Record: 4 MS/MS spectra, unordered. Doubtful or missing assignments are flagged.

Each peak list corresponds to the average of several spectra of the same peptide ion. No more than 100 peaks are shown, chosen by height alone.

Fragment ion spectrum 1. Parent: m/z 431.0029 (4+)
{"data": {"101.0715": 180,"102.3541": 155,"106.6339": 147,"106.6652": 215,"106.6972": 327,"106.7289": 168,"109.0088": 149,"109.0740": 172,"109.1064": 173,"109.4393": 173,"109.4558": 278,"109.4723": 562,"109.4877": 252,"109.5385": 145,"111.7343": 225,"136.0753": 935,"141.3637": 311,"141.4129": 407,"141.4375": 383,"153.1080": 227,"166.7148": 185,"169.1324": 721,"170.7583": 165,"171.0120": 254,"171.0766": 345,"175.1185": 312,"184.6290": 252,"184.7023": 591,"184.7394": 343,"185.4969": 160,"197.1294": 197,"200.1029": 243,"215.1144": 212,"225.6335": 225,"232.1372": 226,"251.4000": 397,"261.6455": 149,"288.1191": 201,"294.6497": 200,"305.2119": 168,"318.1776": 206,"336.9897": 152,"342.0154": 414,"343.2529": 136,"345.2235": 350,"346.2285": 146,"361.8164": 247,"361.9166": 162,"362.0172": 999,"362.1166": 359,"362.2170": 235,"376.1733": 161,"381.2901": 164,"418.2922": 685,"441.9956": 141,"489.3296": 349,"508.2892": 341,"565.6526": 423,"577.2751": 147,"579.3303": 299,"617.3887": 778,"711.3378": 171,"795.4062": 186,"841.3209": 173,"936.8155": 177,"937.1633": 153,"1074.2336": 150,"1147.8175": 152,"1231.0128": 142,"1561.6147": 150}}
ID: [iTRAQ8plex]-IAQIPVSEAYLGR
Reliability: 0.99
Modified residues: an iTRAQ 8-plex tag on the N-terminus | Backbone bonds with an ion: 9 of 12 | Protein: ATP synthase subunit alpha, chloroplastic (atpA, P56757)
Peak assignments:
101.0715,imm. Q
136.0753,imm. Y
175.1185,y1+
215.1144,y2-NH3+
232.1372,y2+
288.1191,internal SEA
305.2119,intact tag
345.2235,y3+
346.2285,y3+ isotope
418.2922,b1+
489.3296,b2+
508.2892,y4+
579.3303,y5+
617.3887,b3+
795.4062,y7+

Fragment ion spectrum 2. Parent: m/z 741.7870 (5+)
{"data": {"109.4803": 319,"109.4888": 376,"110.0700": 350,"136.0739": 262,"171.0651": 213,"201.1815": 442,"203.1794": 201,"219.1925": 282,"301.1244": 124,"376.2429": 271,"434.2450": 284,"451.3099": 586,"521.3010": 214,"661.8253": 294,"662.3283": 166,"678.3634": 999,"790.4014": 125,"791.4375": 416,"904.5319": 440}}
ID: [iTRAQ8plex]-ATSNIC[Carbamidomethyl]TAQALLANMTAMYAVYHGPEGLK[iTRAQ8plex]
Reliability: 0.60
Other contenders: something unlisted, 0.40
Peak assignments:
110.0700,imm. H
136.0739,imm. Y
301.1244,internal YH
376.2429,b1+
451.3099,y1+
521.3010,y7++
678.3634,b4+
791.4375,b5+
904.5319,y6+

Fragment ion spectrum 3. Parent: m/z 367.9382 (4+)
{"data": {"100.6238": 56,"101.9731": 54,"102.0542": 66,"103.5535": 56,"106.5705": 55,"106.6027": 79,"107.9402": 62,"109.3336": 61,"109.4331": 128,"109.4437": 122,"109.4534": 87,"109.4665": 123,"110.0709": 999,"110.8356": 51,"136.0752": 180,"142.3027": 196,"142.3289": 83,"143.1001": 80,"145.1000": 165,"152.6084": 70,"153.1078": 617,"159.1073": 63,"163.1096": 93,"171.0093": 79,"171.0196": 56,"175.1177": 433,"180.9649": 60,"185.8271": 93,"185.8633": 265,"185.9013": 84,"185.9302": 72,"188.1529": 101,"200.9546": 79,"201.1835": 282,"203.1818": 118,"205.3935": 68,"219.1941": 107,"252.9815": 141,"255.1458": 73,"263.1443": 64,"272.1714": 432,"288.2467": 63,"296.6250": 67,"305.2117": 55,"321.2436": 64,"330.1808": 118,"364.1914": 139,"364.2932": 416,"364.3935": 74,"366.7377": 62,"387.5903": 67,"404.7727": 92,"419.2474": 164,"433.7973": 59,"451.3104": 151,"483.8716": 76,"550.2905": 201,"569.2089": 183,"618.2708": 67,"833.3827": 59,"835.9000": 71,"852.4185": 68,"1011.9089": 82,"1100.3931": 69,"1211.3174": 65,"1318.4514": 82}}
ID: [iTRAQ8plex]-NMHFYAEPR
Reliability: 0.99
Modified residues: an iTRAQ 8-plex tag on the N-terminus | Backbone bonds with an ion: 4 of 8 | Protein: Chloroplast stem-loop binding protein of 41 kDa a, chloroplastic (CSP41A, Q9LYA9)
Peak assignments:
102.0542,imm. E
110.0709,imm. H
136.0752,imm. Y
175.1177,y1+
255.1458,y2-NH3+
272.1714,y2+
305.2117,intact tag
419.2474,b1+
550.2905,b2+
618.2708,y5-NH3+

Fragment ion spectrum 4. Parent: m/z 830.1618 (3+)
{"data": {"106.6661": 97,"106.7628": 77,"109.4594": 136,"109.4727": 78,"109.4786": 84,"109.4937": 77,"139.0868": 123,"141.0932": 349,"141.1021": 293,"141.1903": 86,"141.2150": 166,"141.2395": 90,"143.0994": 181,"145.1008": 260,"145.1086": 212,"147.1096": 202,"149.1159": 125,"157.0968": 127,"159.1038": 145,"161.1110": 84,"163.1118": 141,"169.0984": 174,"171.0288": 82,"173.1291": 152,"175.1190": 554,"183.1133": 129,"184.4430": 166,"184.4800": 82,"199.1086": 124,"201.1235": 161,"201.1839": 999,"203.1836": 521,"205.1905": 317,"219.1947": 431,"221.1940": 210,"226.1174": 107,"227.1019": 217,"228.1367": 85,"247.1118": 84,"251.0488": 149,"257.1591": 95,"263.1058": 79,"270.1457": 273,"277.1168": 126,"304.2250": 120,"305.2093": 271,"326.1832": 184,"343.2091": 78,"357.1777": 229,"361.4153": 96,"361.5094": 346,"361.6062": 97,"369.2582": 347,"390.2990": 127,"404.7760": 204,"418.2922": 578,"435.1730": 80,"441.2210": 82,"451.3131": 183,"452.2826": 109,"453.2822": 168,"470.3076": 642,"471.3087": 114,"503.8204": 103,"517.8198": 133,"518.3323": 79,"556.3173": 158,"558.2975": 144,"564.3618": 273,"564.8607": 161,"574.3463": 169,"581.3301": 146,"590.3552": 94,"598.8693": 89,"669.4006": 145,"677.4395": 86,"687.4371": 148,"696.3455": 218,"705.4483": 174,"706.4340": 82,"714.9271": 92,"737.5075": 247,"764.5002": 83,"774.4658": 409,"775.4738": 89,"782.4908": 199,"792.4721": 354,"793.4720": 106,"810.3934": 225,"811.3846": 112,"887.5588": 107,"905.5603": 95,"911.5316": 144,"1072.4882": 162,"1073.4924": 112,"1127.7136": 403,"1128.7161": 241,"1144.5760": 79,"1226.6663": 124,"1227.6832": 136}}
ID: [iTRAQ8plex]-ISSLSILDNNPQK[iTRAQ8plex]PVVR
Reliability: 0.90
Modified residues: an iTRAQ 8-plex tag on the N-terminus and an iTRAQ 8-plex tag on K13 | Backbone bonds with an ion: 7 of 16 | Protein: Alpha-glucan phosphorylase 2, cytosolic (PHS2, Q9SD76)
Peak assignments:
175.1190,y1+
257.1591,y2-NH3+
305.2093,intact tag
390.2990,a1+
418.2922,b1+
453.2822,y4-NH3+
470.3076,y4+
471.3087,y4+ isotope
564.3618,y7++
564.8607,y7++ isotope
574.3463,b3-H2O+
677.4395,a4+
687.4371,b4-H2O+
705.4483,b4+
774.4658,b5-H2O+
775.4738,b5-H2O+ isotope
792.4721,b5+
793.4720,b5+ isotope
887.5588,b6-H2O+
905.5603,b6+
1127.7136,y7+
1128.7161,y7+ isotope

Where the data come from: Sample source (organism): Arabidopsis thaliana. The spectra were recorded with HCD fragmentation.